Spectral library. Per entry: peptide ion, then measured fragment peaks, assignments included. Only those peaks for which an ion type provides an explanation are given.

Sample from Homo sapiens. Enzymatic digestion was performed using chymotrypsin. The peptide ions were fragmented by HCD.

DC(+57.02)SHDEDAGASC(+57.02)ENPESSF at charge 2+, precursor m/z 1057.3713
(166.086; 79) y(1),
(175.071; 67) internal SS,
(199.108; 157) internal PE-CO,
(212.103; 70) internal NP,
(227.103; 451) internal PE,
(248.070; 62) a(2),
(253.118; 76) y(2),
(290.081; 57) internal C(+57.02)E,
(296.124; 121) internal PES-H2O,
(314.135; 329) internal PES,
(340.151; 52) y(3),
(341.146; 55) internal ENP,
(377.113; 33) internal SC(+57.02)E,
(401.167; 89) internal PESS,
(404.124; 94) internal C(+57.02)EN,
(428.178; 37) internal NPES,
(491.156; 99) internal SC(+57.02)EN,
(500.157; 92) b(4),
(548.236; 173) y(5)-H2O,
(566.246; 1000) y(5),
(615.183; 161) b(5),
(680.290; 78) y(6),
(744.226; 219) b(6),
(765.746; 53) b(14)-H2O++,
(774.753; 52) b(14)++,
(841.243; 53) b(7)-H2O,
(859.253; 396) b(7),
(879.289; 56) b(16)-NH3++,
(902.294; 53) a(8),
(912.280; 63) b(8)-H2O,
(930.290; 404) b(8),
(969.299; 45) b(9)-H2O,
(987.311; 308) b(9),
(1040.343; 83) b(10)-H2O,
(1127.370; 158) b(11)-H2O,
(1145.381; 257) b(11),
(1277.417; 49) a(12),
(1287.400; 61) b(12)-H2O,
(1305.411; 105) b(12),
(1406.465; 37) a(13),
(1416.448; 60) b(13)-H2O,
(1434.454; 307) b(13),
(1520.499; 82) a(14),
(1530.485; 117) b(14)-H2O,
(1531.476; 186) b(14)-NH3,
(1548.495; 904) b(14),
(1774.581; 38) b(16),
(1775.593; 45) b(16) isotope
Posterior probability: 0.99

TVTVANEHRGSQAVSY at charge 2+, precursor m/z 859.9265
(173.128; 559) a(2),
(201.123; 474) b(2),
(269.113; 186) y(2),
(284.160; 200) b(3)-H2O,
(302.171; 360) b(3),
(383.228; 183) b(4)-H2O,
(631.814; 172) b(12)-H2O++,
(640.820; 379) b(12)++,
(667.332; 104) b(13)-H2O++,
(667.833; 120) b(13)-H2O++ isotope,
(676.339; 1000) b(13)++,
(725.873; 356) b(14)++,
(759.868; 206) y(14)++,
(760.376; 218) b(15)-H2O++,
(769.391; 117) b(15)++,
(850.923; 90) prec-H2O++,
(851.417; 104) prec-NH3++,
(867.429; 128) y(8),
(1004.490; 341) y(9),
(1133.531; 152) y(10),
(1152.569; 95) b(11),
(1247.573; 419) y(11),
(1318.609; 543) y(12),
(1417.678; 173) y(13),
(1518.724; 282) y(14)
Posterior probability: 0.99

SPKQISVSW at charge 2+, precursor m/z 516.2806
(101.071; 43) imm Q,
(157.097; 78) a(2),
(159.092; 293) imm W,
(159.113; 58) internal SV-CO,
(185.092; 48) b(2),
(187.108; 81) internal SV,
(205.097; 887) y(1),
(226.155; 75) internal PK,
(274.119; 105) y(2)-H2O,
(292.129; 1000) y(2),
(312.180; 35) b(6)-H2O++,
(313.187; 72) b(3),
(423.235; 45) b(4)-H2O,
(441.246; 144) b(4),
(554.329; 134) b(5),
(623.351; 153) b(6)-H2O,
(641.361; 232) b(6),
(653.398; 41) internal PKQISV,
(712.434; 46) a(7),
(722.419; 108) b(7)-H2O,
(723.406; 72) b(7)-NH3,
(740.430; 291) b(7),
(809.451; 73) b(8)-H2O,
(827.462; 155) b(8)
Posterior probability: 0.99